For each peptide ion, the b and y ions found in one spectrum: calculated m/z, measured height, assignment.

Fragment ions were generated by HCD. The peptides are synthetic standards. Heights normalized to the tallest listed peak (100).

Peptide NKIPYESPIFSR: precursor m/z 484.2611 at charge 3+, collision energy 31
```text
175.119;29.0 <y(1)+>
243.145;13.0 <b(2)+>
262.151;8.0 <y(2)+>
310.182;64.0 <y(5)++>
353.698;10.0 <y(6)++>
356.229;34.0 <b(3)+>
373.198;3.0 <b(6)++>
409.219;79.0 <y(3)+>
416.714;2.0 <b(7)++>
453.282;18.0 <b(4)+>
465.240;2.0 <b(8)++>
522.303;46.0 <y(4)+>
595.316;2.0 <b(10)++>
604.819;2.0 <y(10)++>
616.345;20.0 <b(5)+>
619.356;100.0 <y(5)+>
706.388;42.0 <y(6)+>
745.388;18.0 <b(6)+>
832.420;11.0 <b(7)+>
835.431;13.0 <y(7)+>
998.494;2.0 <y(8)+>
```

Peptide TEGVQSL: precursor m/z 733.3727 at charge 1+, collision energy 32
```text
132.102;20.0 <y(1)+>
231.098;53.0 <b(2)+>
288.119;100.0 <b(3)+>
347.193;31.0 <y(3)+>
387.187;39.0 <b(4)+>
515.246;13.0 <b(5)+>
```

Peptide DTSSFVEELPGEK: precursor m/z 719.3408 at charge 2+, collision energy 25
```text
147.113;6.0 <y(1)+>
217.082;26.0 <b(2)+>
333.177;5.0 <y(3)+>
391.146;9.0 <b(4)+>
430.230;100.0 <y(4)+>
450.737;1.0 <y(8)++>
524.271;7.0 <y(9)++>
538.214;12.0 <b(5)+>
543.314;23.0 <y(5)+>
611.304;9.0 <y(11)++>
637.283;16.0 <b(6)+>
672.356;26.0 <y(6)+>
766.325;4.0 <b(7)+>
801.399;81.0 <y(7)+>
895.368;8.0 <b(8)+>
900.467;83.0 <y(8)+>
1008.452;8.0 <b(9)+>
1047.536;34.0 <y(9)+>
1134.568;19.0 <y(10)+>
1221.600;14.0 <y(11)+>
```

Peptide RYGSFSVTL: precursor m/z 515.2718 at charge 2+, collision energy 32
```text
132.102;34.0 <y(1)+>
233.150;90.0 <y(2)+>
332.218;2.0 <y(3)+>
349.666;4.0 <b(6)++>
377.193;2.0 <b(3)+>
449.725;18.0 <b(8)++>
464.225;8.0 <b(4)+>
611.294;20.0 <b(5)+>
698.326;76.0 <b(6)+>
797.394;100.0 <b(7)+>
898.442;27.0 <b(8)+>
```

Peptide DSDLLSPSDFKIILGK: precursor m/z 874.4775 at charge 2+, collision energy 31
```text
147.113;5.0 <y(1)+>
203.066;6.0 <b(2)+>
204.134;20.0 <y(2)+>
317.218;19.0 <y(3)+>
318.093;100.0 <b(3)+>
430.302;11.0 <y(4)+>
431.177;60.0 <b(4)+>
543.386;7.0 <y(5)+>
544.261;19.0 <b(5)+>
559.334;18.0 <y(10)++>
602.850;21.0 <y(11)++>
631.293;11.0 <b(6)+>
659.392;5.0 <y(12)++>
671.481;5.0 <y(6)+>
715.935;3.0 <y(13)++>
773.448;3.0 <y(14)++>
818.550;10.0 <y(7)+>
933.577;4.0 <y(8)+>
1020.609;6.0 <y(9)+>
1117.662;77.0 <y(10)+>
1204.694;65.0 <y(11)+>
1317.778;18.0 <y(12)+>
1431.737;5.0 <b(13)+>
1544.821;2.0 <b(14)+>
```

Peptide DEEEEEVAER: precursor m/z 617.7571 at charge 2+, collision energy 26
```text
175.119;14.0 <y(1)+>
245.077;100.0 <b(2)+>
304.162;20.0 <y(2)+>
374.119;41.0 <b(3)+>
375.199;72.0 <y(3)+>
474.267;46.0 <y(4)+>
495.722;7.0 <y(8)++>
503.162;21.0 <b(4)+>
603.310;59.0 <y(5)+>
632.205;9.0 <b(5)+>
732.352;94.0 <y(6)+>
761.247;8.0 <b(6)+>
860.316;4.0 <b(7)+>
861.395;92.0 <y(7)+>
931.353;3.0 <b(8)+>
990.437;93.0 <y(8)+>
```

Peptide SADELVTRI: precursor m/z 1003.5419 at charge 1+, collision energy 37
```text
159.076;19.0 <b(2)+>
274.103;69.0 <b(3)+>
288.203;9.0 <y(2)+>
403.146;100.0 <b(4)+>
488.319;26.0 <y(4)+>
516.230;59.0 <b(5)+>
601.403;29.0 <y(5)+>
615.298;11.0 <b(6)+>
730.446;68.0 <y(6)+>
872.447;15.0 <b(8)+>
```

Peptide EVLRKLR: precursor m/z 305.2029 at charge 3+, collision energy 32
```text
175.119;40.0 <y(1)+>
286.703;49.0 <y(4)++>
288.203;25.0 <y(2)+>
343.245;100.0 <y(5)++>
392.779;17.0 <y(6)++>
416.298;36.0 <y(3)+>
```

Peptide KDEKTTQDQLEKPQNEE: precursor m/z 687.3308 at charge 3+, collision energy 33
```text
148.060;10.0 <y(1)+>
244.129;9.0 <b(2)+>
277.103;2.0 <y(2)+>
352.185;2.0 <b(6)++>
372.680;21.0 <y(6)++>
373.172;15.0 <b(3)+>
391.146;3.0 <y(3)+>
416.214;3.0 <b(7)++>
473.727;27.0 <b(8)++>
501.267;10.0 <b(4)+>
537.757;14.0 <b(9)++>
594.299;8.0 <b(10)++>
602.314;3.0 <b(5)+>
616.257;24.0 <y(5)+>
658.820;12.0 <b(11)++>
703.362;7.0 <b(6)+>
744.352;100.0 <y(6)+>
771.394;2.0 <b(13)++>
831.421;7.0 <b(7)+>
835.423;5.0 <b(14)++>
873.395;27.0 <y(7)+>
892.445;3.0 <b(15)++>
946.448;10.0 <b(8)+>
956.966;2.0 <b(16)++>
966.445;5.0 <y(16)++>
986.479;17.0 <y(8)+>
1074.506;7.0 <b(9)+>
1114.537;3.0 <y(9)+>
1187.590;3.0 <b(10)+>
1229.564;3.0 <y(10)+>
1316.633;2.0 <b(11)+>
```

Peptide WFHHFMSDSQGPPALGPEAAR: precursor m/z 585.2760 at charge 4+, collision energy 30
```text
175.119;8.0 <y(1)+>
246.156;2.0 <y(2)+>
272.148;39.0 <y(5)++>
300.659;12.0 <y(6)++>
317.193;17.0 <y(3)+>
357.201;5.0 <y(7)++>
441.246;4.0 <y(9)++>
446.236;18.0 <y(4)+>
454.189;6.0 <b(11)+++>
471.214;2.0 <b(3)+>
486.540;4.0 <b(12)+++>
487.211;2.0 <b(7)++>
489.772;11.0 <y(10)++>
518.891;14.0 <b(13)+++>
543.289;54.0 <y(5)+>
544.724;8.0 <b(8)++>
588.240;12.0 <b(9)++>
600.310;94.0 <y(6)+>
608.273;2.0 <b(4)+>
652.269;7.0 <b(10)++>
680.780;100.0 <b(11)++>
713.394;35.0 <y(7)+>
729.306;16.0 <b(12)++>
755.341;2.0 <b(5)+>
777.833;14.0 <b(13)++>
784.431;13.0 <y(8)+>
813.351;20.0 <b(14)++>
881.484;46.0 <y(9)+>
886.382;5.0 <b(6)+>
1088.441;4.0 <b(8)+>
1175.473;3.0 <b(9)+>
1360.553;7.0 <b(11)+>
```

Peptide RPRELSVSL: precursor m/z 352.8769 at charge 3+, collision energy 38
```text
132.102;100.0 <y(1)+>
205.635;17.7 <b(3)++>
219.134;29.0 <y(2)+>
254.161;17.7 <b(2)+>
270.156;77.4 <b(4)++>
326.698;33.9 <b(5)++>
370.214;98.4 <b(6)++>
410.262;6.5 <b(3)+>
419.748;8.1 <b(7)++>
539.305;4.8 <b(4)+>
652.389;17.7 <b(5)+>
739.421;11.3 <b(6)+>
838.489;3.2 <b(7)+>
```